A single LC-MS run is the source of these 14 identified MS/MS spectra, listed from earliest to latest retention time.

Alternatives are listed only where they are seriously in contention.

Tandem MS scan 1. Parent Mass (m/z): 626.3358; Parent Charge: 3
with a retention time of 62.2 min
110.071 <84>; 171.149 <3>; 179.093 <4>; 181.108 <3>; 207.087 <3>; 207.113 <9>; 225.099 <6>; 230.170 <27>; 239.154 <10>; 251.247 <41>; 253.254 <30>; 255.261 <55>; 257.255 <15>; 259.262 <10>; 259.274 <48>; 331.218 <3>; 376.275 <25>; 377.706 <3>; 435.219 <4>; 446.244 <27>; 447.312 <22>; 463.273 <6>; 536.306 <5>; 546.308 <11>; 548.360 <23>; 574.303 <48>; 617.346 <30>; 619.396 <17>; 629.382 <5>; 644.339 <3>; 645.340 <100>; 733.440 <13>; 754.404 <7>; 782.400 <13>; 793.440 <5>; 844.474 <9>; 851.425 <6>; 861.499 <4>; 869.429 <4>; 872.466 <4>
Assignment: (+229.16)-TDQAHSFQNATAK(+229.16)
Certainty: 99%
Other candidates: n/a
Chemical formula: C75[13C]8H131N21[15N]2O26
Calculated monoisotopic mass: 1875.9845 Da
Explained intensity: 65%
Stretches of unproven order: none
Fragment annotation:
376.28,y1
447.31,y2
548.36,y3
619.40,y4
733.44,y5
861.50,y6
331.22,b1
446.24,b2
574.30,b3
645.34,b4
782.40,b5
869.43,b6
435.22,b6(2+)
844.47,y6-17
851.43,b6-18
546.31,a3
617.35,a4
754.40,a5
207.09,internal HS-18
225.10,internal HS
110.07,imm. H
230.17,intact tag

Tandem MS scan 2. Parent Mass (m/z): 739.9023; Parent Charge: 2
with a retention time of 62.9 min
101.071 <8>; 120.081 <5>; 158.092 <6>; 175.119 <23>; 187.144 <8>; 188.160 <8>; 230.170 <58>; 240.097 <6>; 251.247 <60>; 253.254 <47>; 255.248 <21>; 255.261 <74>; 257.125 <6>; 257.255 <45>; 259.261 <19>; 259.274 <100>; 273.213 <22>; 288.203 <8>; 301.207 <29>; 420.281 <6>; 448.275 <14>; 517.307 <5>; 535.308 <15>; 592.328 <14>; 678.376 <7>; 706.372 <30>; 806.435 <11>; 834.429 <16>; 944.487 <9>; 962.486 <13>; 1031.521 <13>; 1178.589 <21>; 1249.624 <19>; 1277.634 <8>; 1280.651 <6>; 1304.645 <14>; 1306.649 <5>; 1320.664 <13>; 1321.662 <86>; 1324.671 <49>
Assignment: (+229.16)-AFSGNQQQTIR
Certainty: 99%
Other candidates: n/a
Chemical formula: C60[13C]4H104N19[15N]O20
Calculated monoisotopic mass: 1477.7840 Da
Explained intensity: 36%
Stretches of unproven order: Q8-T9
Fragment annotation:
175.12,y1
288.20,y2
517.31,y4
944.49,y8
1031.52,y9
1178.59,y10
301.21,b1
448.28,b2
535.31,b3
592.33,b4
706.37,b5
834.43,b6
962.49,b7
158.09,y1-17
273.21,a1
420.28,a2
678.38,a5
806.44,a6
101.07,imm. Q
120.08,imm. F
230.17,intact tag

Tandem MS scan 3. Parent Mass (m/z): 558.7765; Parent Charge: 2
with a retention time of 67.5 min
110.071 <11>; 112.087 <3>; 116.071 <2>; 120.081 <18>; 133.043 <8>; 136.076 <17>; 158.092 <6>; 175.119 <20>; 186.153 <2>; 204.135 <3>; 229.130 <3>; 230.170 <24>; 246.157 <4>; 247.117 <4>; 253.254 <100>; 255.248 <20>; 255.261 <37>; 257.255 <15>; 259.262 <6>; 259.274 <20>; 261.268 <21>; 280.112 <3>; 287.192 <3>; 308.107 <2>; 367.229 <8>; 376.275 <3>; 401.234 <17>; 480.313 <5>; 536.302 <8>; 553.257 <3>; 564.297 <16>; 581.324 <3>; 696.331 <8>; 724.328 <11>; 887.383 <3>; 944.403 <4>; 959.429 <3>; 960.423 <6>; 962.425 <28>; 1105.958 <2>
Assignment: (+229.16)-GNYC(+57.02)FAR
Certainty: 99%
Other candidates: n/a
Chemical formula: C46[13C]4H74N13[15N]O13S
Calculated monoisotopic mass: 1115.5385 Da
Explained intensity: 35%
Stretches of unproven order: none
Fragment annotation:
175.12,y1
246.16,y2
553.26,y4
287.19,b1
401.23,b2
564.30,b3
724.33,b4
158.09,y1-17
229.13,y2-17
536.30,a3
696.33,a4
112.09,imm. R-17
120.08,imm. F
133.04,imm. C(cam)
136.08,imm. Y
230.17,intact tag

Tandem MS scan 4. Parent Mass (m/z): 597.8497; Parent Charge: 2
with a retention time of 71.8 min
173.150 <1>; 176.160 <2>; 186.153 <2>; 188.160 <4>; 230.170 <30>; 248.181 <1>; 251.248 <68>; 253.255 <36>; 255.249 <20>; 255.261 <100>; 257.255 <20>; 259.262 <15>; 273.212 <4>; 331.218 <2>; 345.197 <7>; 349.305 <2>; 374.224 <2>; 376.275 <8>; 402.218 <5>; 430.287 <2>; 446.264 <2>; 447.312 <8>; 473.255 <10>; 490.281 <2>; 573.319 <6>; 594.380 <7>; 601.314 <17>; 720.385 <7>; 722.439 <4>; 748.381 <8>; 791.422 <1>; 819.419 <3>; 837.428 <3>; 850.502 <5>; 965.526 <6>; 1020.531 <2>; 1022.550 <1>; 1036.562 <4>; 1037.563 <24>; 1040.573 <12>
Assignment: (+229.16)-DGAQFAK(+229.16)
Certainty: 99%
Other candidates: n/a
Chemical formula: C48[13C]8H89N11[15N]2O15
Calculated monoisotopic mass: 1193.6810 Da
Explained intensity: 28%
Stretches of unproven order: none
Fragment annotation:
376.28,y1
447.31,y2
594.38,y3
722.44,y4
850.50,y6
345.20,b1
402.22,b2
473.26,b3
601.31,b4
748.38,b5
819.42,b6
430.29,y2-17
374.22,a2
573.32,a4
720.39,a5
791.42,a6
230.17,intact tag

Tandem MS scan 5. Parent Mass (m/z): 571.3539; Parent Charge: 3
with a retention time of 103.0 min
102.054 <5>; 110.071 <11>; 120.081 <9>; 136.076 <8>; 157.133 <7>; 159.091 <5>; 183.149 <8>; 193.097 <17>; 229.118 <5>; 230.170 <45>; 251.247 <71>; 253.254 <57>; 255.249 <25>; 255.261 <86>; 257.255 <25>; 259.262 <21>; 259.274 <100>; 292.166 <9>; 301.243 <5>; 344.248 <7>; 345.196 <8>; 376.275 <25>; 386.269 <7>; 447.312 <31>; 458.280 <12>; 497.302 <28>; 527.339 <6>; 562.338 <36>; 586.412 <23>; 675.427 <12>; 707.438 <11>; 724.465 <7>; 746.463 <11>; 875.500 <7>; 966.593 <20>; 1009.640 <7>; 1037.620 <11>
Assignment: (+229.16)-RQPILEAIDAK(+229.16)
Certainty: 99%
Other candidates: n/a
Chemical formula: C71[13C]8H136N18[15N]2O21
Calculated monoisotopic mass: 1711.0398 Da
Explained intensity: 33%
Stretches of unproven order: Q2-I4
Fragment annotation:
376.28,y1
447.31,y2
562.34,y3
675.43,y4
746.46,y5
875.50,y6
386.27,b1
724.47,b4
966.59,b6
1037.62,b7
497.30,b2-17
707.44,b4-17
1009.64,a7
102.05,imm. E
230.17,intact tag

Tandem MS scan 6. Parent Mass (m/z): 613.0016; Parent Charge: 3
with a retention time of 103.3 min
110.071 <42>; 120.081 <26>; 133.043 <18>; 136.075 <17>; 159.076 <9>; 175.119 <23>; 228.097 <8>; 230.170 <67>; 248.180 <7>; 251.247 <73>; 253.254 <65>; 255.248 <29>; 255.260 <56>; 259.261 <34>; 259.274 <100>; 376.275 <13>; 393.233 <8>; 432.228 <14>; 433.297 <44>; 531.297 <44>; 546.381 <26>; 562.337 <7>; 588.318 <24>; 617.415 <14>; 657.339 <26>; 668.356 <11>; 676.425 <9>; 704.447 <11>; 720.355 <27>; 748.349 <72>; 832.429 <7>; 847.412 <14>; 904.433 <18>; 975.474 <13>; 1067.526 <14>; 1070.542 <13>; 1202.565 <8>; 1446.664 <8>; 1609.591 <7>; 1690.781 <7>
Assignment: (+229.16)-DVSGC(+57.02)VGASASALGK(+229.16)
Certainty: 95%
Other candidates: n/a
Chemical formula: C71[13C]8H135N19[15N]2O26S
Calculated monoisotopic mass: 1835.9817 Da
Explained intensity: 40%
Stretches of unproven order: D1-S3, S9-A10
Fragment annotation:
376.28,y1
433.30,y2
546.38,y3
617.42,y4
704.45,y5
531.30,b3
588.32,b4
748.35,b5
847.41,b6
904.43,b7
975.47,b8
1202.57,b11-18
720.36,a5
133.04,imm. C(cam)
230.17,intact tag

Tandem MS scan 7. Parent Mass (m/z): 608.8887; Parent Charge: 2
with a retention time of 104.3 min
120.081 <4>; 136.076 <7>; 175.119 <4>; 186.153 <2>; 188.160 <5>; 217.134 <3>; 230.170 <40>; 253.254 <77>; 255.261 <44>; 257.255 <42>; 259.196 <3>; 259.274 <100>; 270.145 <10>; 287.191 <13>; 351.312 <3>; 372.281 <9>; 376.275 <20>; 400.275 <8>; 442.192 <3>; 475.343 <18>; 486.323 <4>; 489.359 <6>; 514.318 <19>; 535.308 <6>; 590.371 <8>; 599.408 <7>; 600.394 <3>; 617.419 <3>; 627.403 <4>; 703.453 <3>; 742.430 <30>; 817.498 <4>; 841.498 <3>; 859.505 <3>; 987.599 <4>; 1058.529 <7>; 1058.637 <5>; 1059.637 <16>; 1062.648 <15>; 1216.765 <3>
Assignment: (+229.16)-GLNIDVK(+229.16)
Certainty: 99%
Other candidates: n/a
Chemical formula: C49[13C]8H99N11[15N]2O15
Calculated monoisotopic mass: 1215.7593 Da
Explained intensity: 34%
Stretches of unproven order: none
Fragment annotation:
376.28,y1
475.34,y2
590.37,y3
703.45,y4
817.50,y5
287.19,b1
400.28,b2
514.32,b3
627.40,b4
742.43,b5
841.50,b6
259.20,a1
372.28,a2
486.32,a3
599.41,a4
1216.77,prec
230.17,intact tag

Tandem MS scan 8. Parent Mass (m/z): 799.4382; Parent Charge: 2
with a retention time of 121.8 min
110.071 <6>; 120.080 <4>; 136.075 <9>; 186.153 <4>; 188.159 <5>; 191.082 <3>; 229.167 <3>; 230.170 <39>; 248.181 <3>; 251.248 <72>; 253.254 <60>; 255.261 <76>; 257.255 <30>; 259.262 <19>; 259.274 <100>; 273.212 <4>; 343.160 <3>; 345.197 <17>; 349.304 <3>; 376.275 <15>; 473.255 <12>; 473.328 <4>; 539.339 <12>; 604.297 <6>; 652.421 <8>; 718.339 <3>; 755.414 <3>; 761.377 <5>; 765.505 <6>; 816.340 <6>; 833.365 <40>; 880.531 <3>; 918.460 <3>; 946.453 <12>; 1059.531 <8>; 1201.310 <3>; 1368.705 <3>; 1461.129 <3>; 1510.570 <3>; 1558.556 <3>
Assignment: (+229.16)-DQMNDLLYK(+229.16)
Certainty: 99%
Other candidates: n/a
Chemical formula: C65[13C]8H118N14[15N]2O21S
Calculated monoisotopic mass: 1596.8587 Da
Explained intensity: 32%
Stretches of unproven order: none
Fragment annotation:
376.28,y1
539.34,y2
652.42,y3
765.51,y4
880.53,y5
345.20,b1
473.26,b2
604.30,b3
718.34,b4
833.37,b5
946.45,b6
1059.53,b7
816.34,b5-17
918.46,a6
343.16,internal NDL
136.08,imm. Y
230.17,intact tag

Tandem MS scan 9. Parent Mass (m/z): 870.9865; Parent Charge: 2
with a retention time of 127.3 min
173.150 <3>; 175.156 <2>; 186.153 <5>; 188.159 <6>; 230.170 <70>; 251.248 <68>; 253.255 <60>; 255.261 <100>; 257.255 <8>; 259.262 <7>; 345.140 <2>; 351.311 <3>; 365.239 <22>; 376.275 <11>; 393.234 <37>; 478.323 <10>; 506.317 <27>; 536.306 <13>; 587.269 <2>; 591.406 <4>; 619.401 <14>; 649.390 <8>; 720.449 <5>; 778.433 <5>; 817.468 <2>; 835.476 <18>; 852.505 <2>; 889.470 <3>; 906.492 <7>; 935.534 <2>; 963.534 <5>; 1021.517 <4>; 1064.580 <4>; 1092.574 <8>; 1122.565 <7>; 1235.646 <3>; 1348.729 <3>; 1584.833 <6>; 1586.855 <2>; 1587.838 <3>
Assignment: (+229.16)-YLLTDQELC(+57.02)K(+229.16)
Certainty: 99%
Other candidates: n/a
Chemical formula: C72[13C]8H131N15[15N]2O23S
Calculated monoisotopic mass: 1739.9534 Da
Explained intensity: 51%
Stretches of unproven order: none
Fragment annotation:
376.28,y1
536.31,y2
649.39,y3
778.43,y4
906.49,y5
1021.52,y6
1122.57,y7
1235.65,y8
1348.73,y9
393.23,b1
506.32,b2
619.40,b3
720.45,b4
835.48,b5
963.53,b6
1092.57,b7
889.47,y5-17
817.47,b5-18
365.24,a1
478.32,a2
591.41,a3
935.53,a6
1064.58,a7
345.14,internal TDQ
230.17,intact tag

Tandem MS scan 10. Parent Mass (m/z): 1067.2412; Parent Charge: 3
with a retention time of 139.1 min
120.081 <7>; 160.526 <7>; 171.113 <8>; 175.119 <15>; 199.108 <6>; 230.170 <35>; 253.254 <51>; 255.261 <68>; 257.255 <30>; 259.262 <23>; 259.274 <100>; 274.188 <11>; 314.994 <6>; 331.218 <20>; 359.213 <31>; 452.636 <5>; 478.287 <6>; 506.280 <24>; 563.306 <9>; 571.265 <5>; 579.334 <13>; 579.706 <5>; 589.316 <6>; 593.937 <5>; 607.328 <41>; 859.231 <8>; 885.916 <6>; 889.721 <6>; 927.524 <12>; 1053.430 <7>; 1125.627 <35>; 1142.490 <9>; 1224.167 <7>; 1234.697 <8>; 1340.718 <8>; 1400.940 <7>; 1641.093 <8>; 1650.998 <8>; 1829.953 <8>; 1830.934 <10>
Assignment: (+229.16)-EFTPPPDK(+229.16)GGVFENTPTPSLQVEVR
Certainty: 90%
Other candidates: n/a
Chemical formula: C139[13C]8H229N33[15N]2O44
Calculated monoisotopic mass: 3198.6967 Da
Explained intensity: 40%
Stretches of unproven order: P4-K8, G9-E13, N14-T15, P16-T17, P18-E23
Fragment annotation:
175.12,y1
274.19,y2
927.52,y8
1125.63,y10
1340.72,y12
1829.95,y17
359.21,b1
506.28,b2
607.33,b3
589.32,b3-18
331.22,a1
478.29,a2
579.33,a3
120.08,imm. F
230.17,intact tag

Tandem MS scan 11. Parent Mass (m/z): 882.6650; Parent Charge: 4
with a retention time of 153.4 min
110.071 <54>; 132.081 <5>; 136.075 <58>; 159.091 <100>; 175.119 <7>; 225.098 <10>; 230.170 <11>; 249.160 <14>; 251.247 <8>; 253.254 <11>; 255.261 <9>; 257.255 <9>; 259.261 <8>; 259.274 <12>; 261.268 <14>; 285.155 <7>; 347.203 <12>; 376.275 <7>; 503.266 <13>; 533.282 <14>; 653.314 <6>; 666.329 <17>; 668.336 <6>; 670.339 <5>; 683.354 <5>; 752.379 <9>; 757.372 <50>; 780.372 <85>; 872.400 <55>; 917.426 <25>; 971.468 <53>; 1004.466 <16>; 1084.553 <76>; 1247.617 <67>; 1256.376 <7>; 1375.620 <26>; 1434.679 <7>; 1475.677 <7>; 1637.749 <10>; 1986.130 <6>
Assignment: (+229.16)-GSEYNHSWNAVYIDDNWYLVDSHWATR
Certainty: 99%
Other candidates: n/a
Chemical formula: C158[13C]4H220N41[15N]O48
Calculated monoisotopic mass: 3526.6170 Da
Explained intensity: 85%
Stretches of unproven order: G1-E3, W8-A10, V11-Y12, I13-W17, A25-T26
Fragment annotation:
175.12,y1
347.20,y3
533.28,y4
670.34,y5
757.37,y6
872.40,y7
971.47,y8
1084.55,y9
1247.62,y10
503.27,b3
666.33,b4
780.37,b5
917.43,b6
1004.47,b7
1375.62,b10
1637.75,b12
653.31,y5-17
752.38,a5
225.10,internal HS
285.16,internal NAV
110.07,imm. H
136.08,imm. Y
159.09,imm. W
230.17,intact tag

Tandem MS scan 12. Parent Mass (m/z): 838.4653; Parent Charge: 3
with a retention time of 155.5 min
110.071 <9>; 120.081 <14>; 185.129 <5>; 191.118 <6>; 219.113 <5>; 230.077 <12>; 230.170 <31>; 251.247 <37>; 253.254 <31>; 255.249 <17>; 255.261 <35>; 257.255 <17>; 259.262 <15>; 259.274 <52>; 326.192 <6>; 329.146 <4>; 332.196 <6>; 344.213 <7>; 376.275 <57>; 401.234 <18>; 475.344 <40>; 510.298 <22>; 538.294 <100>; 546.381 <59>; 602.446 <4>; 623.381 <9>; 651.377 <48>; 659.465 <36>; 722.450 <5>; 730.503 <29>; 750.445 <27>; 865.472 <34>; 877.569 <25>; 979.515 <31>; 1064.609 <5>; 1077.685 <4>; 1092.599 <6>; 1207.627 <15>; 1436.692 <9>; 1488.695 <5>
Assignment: (+229.16)-NGHLVDNLDNDSLFALAVK(+229.16)
Certainty: 99%
Other candidates: n/a
Chemical formula: C106[13C]8H183N27[15N]2O34
Calculated monoisotopic mass: 2512.3691 Da
Explained intensity: 76%
Stretches of unproven order: N10-D11, S12-L13
Fragment annotation:
376.28,y1
475.34,y2
546.38,y3
659.47,y4
730.50,y5
877.57,y6
1077.69,y8
344.21,b1
401.23,b2
538.29,b3
651.38,b4
326.19,b4(2+)
750.45,b5
865.47,b6
979.52,b7
1092.60,b8
1207.63,b9
1436.69,b11
510.30,a3
623.38,a4
722.45,a5
1064.61,a8
185.13,internal AL
191.12,internal FA-28
219.11,internal FA
230.08,internal DN
329.15,internal VDN
332.20,internal LFA
110.07,imm. H
120.08,imm. F
230.17,intact tag

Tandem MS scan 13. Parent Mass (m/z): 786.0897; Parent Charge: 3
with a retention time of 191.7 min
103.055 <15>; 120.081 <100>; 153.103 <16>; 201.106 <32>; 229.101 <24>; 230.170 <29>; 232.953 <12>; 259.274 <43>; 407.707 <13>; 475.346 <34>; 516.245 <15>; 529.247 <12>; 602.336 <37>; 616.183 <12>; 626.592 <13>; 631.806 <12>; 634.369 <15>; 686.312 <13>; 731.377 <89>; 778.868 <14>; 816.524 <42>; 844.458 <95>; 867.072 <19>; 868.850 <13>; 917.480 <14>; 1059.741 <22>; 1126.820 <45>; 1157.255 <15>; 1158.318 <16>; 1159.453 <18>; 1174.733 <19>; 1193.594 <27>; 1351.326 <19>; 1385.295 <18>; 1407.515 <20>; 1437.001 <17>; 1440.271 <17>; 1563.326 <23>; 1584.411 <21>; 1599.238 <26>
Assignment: (+229.16)-ISGDELFSDAFEPMIVK(+229.16)
Certainty: 90%
Other candidates: n/a
Chemical formula: C102[13C]8H172N20[15N]2O32S
Calculated monoisotopic mass: 2355.2438 Da
Explained intensity: 48%
Stretches of unproven order: I1-D4, F7-D9, A10-E12, P13-I15, V16-K17
Fragment annotation:
475.35,y2
816.52,y5
602.34,b4
731.38,b5
844.46,b6
1193.59,b9
201.11,internal PM-28
229.10,internal PM
120.08,imm. F
230.17,intact tag

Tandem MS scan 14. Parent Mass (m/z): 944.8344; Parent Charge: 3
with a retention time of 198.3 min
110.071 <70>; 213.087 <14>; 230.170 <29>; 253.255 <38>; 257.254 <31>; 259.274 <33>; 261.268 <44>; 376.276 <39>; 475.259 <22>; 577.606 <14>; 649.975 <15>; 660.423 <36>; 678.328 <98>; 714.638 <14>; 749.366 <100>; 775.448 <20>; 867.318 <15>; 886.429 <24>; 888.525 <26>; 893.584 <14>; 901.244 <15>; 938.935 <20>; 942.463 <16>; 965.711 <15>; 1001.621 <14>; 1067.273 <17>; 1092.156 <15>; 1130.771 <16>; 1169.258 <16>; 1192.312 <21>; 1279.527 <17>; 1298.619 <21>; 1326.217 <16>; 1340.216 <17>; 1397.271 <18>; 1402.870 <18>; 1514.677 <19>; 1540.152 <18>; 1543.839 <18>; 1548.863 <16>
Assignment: (+229.16)-GFEDAHGVDLFDVEAILDGNIK(+229.16)
Certainty: 90%
Other candidates: n/a
Chemical formula: C122[13C]8H200N28[15N]2O40
Calculated monoisotopic mass: 2831.4747 Da
Explained intensity: 44%
Stretches of unproven order: G1-D4, G7-A15, G19-I21
Fragment annotation:
376.28,y1
660.42,y4
775.45,y5
888.53,y6
1001.62,y7
678.33,b4
749.37,b5
886.43,b6
110.07,imm. H
230.17,intact tag

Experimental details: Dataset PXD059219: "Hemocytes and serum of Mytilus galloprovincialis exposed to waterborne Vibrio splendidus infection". The sample was obtained from Mytilus galloprovincialis. Recorded for this sample: run type: fraction series; material: hemocytes; tmt mix: 5 control and 5 Vibrio splendidus infected pools; fraction: high pH fraction 5. Enzyme used for proteolysis: trypsin. Analysis was carried out on LTQ Orbitrap Elite.